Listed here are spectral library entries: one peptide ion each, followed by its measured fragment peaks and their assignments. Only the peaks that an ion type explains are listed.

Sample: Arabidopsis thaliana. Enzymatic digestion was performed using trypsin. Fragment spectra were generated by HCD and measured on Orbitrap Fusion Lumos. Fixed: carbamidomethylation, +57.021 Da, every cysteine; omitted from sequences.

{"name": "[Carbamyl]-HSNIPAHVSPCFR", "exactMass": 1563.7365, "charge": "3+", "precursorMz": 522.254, "peaks": {"153.077": [19, "a1"], "175.119": [12, "y1"], "181.072": [14, "b1"], "202.083": [14, "internal SN"], "306.157": [7, "internal PAH"], "365.121": [21, "b3-NH3"], "392.181": [20, "b7-NH3^2"], "400.695": [11, "b7^2"], "451.720": [28, "y7^2"], "478.207": [17, "b4-NH3"], "495.233": [11, "b4"], "516.580": [16, "p-NH3^3"], "535.765": [34, "y9^2"], "579.272": [37, "y4"], "592.308": [10, "y10^2"], "646.301": [11, "b6-NH3"], "663.322": [9, "b6"], "666.305": [100, "y5"], "692.845": [19, "y12^2"], "765.372": [69, "y6"], "902.432": [10, "y7"], "1070.518": [20, "y9"]}}
Match confidence: 85%

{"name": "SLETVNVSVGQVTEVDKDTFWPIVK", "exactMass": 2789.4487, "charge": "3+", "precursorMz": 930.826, "peaks": {"159.091": [14, "imm(W)"], "173.128": [100, "a2"], "183.148": [13, "internal PI-CO"], "186.087": [10, "internal GQ"], "186.123": [12, "internal VN-CO"], "187.107": [10, "internal VS"], "201.123": [62, "b2"], "211.143": [18, "internal PI"], "213.086": [18, "internal ET-H2O"], "214.118": [23, "internal VN"], "231.097": [10, "internal ET"], "246.181": [20, "y2"], "285.156": [10, "internal VGQ"], "310.212": [11, "internal PIV"], "312.155": [13, "b3-H2O"], "315.166": [12, "internal TVN"], "330.165": [21, "b3"], "413.203": [32, "b4-H2O"], "431.214": [16, "b4"], "456.317": [67, "y4"], "512.272": [12, "b5-H2O"], "642.393": [13, "y5"], "981.020": [9, "y17^2"], "1024.538": [22, "y18^2"], "1131.094": [12, "y20^2"], "1231.630": [10, "y10-NH3"], "1248.660": [17, "y10"], "1347.716": [10, "y11"], "1476.784": [9, "y12"], "1577.811": [21, "y13"], "1861.968": [11, "y16"]}}
Match confidence: 99%

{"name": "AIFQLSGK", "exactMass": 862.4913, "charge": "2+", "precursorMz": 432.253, "peaks": {"120.081": [100, "imm(F)"], "129.102": [37, "y1-H2O"], "130.086": [27, "y1-NH3"], "147.113": [32, "y1"], "157.134": [21, "a2"], "185.129": [5, "b2"], "291.167": [6, "y3"], "404.251": [7, "y4"], "679.379": [14, "y6"]}}
Match confidence: 95%